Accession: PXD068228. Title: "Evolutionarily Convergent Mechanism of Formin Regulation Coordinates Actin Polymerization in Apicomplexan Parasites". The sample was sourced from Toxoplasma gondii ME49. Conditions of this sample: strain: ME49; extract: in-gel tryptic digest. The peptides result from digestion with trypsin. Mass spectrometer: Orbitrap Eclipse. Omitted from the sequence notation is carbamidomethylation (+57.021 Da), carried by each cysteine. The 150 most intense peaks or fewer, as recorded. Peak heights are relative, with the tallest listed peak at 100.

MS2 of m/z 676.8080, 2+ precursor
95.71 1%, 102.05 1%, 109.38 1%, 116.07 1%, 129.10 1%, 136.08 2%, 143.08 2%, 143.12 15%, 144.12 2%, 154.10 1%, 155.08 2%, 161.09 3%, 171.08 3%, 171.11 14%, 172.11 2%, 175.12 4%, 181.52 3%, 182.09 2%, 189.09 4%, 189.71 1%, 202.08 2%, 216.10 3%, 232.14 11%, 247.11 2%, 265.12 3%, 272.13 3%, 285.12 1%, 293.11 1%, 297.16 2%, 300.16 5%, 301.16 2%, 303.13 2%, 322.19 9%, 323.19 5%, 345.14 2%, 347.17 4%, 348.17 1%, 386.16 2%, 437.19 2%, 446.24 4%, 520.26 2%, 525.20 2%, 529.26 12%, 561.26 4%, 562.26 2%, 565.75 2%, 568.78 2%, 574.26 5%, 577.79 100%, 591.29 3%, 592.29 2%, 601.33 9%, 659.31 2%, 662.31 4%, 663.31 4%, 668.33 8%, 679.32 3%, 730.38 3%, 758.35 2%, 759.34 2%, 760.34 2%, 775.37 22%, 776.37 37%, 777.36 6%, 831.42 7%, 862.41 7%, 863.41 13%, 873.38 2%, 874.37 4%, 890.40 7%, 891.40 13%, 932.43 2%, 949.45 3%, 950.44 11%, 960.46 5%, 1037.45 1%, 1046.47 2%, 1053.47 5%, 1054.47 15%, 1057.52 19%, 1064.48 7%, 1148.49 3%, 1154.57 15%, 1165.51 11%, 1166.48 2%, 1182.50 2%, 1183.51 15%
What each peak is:
- 175.12: y1 +R
- 232.14: y2 +G
- 347.17: y3 +D
- 446.24: y4 +V
- 561.26: y5 +D
- 662.31: y6 +T
- 890.40: y8 +NN
- 1053.47: y9 +Y
- 1182.50: y10 +E
- 171.11: b2 +AV
- 300.16: b3 +E
- 758.35: y7-H2O
- 437.19: y8-NH3^2
- 143.12: a2
- 102.05: imm(E)
- 136.08: imm(Y)
- 144.12: a2 13C
- 301.16: b3 13C
- 348.17: y3 13C
- 562.26: y5 13C
Peptide call: AVEYNNTDVDGR
Reliability: 99%
Mods: none; Formula: C55H85N17O23; Calculated monoisotopic mass: 1351.6004 Da; Backbone bonds with an ion: 9 of 11; Species: Toxoplasma gondii; Order not shown by the fragments: A1-V2